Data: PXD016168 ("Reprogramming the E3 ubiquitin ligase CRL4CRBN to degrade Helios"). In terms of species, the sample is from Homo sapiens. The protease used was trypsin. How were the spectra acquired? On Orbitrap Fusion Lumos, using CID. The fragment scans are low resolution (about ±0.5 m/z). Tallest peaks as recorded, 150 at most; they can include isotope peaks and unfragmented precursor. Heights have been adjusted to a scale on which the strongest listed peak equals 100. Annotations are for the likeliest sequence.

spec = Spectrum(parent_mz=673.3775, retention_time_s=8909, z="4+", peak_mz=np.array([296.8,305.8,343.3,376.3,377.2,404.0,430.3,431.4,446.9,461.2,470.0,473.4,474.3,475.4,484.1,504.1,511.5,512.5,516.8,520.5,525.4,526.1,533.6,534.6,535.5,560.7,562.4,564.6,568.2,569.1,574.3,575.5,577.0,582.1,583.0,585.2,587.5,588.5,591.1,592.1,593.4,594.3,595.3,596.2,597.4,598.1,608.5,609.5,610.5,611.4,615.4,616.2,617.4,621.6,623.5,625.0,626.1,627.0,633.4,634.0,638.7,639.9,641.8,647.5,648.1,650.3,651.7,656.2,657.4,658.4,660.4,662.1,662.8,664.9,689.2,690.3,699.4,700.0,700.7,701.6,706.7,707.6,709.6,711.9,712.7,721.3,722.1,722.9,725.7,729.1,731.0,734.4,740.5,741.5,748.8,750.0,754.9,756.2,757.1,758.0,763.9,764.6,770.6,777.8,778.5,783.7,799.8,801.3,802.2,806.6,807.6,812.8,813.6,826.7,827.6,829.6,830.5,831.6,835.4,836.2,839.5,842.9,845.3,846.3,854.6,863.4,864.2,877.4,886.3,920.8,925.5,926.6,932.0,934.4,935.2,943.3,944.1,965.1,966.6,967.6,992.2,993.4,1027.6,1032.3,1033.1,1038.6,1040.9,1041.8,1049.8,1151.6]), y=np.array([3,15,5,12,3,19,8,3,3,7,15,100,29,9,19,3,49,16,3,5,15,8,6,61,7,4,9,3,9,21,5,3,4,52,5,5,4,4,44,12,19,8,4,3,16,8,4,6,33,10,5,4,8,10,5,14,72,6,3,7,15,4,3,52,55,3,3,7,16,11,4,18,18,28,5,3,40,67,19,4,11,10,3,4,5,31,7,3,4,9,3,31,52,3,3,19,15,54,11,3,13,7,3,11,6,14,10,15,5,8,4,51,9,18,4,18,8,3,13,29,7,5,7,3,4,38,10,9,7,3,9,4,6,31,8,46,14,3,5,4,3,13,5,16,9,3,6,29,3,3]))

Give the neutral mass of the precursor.
2689.481 Da, i.e. (m/z − 1.00728) × 4.

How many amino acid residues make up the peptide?
The peptide has 20 residues.

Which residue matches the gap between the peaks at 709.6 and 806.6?
Spacing 97.0 -> proline (P), residue mass 97.1.

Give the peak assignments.
- 305.8: y3++
- 376.3: y1+
- 377.2: y1+ 13C
- 404.0: y5++
- 473.4: y2+
- 484.1: b6++
- 511.5: y7++
- 534.6: b7++
- 587.5: b3+
- 591.1: b8++
- 593.4: y3-NH3+
- 594.3: y3-NH3+ 13C
- 610.5: y3+
- 611.4: y3+ 13C
- 621.6: y15+++
- 626.1: y10++
- 647.5: b9++
- 699.4: y11++
- 709.6: y4+
- 721.3: b10++
- 740.5: b18+++ or b11-H2O++
- 756.2: y12++
- 777.8: y19+++ or b12++
- 806.6: y5+
- 807.6: y5+ 13C
- 812.8: y13++
- 829.6: b5+
- 830.5: b5+ 13C
- 835.4: b13++
- 863.4: y14++
- 943.3: b15++
- 966.6: b6+
- 967.6: b6+ 13C

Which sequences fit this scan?
[TMT6plex]-MLINQHTLLFGGDTNPVHPK[TMT6plex]
Match confidence: 0.99

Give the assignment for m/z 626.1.
The peak at m/z 626.1 comes from y10++, that is, the last 10 residues (GGDTNPVHPK), charge 2+.

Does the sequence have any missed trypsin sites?
Count: 0.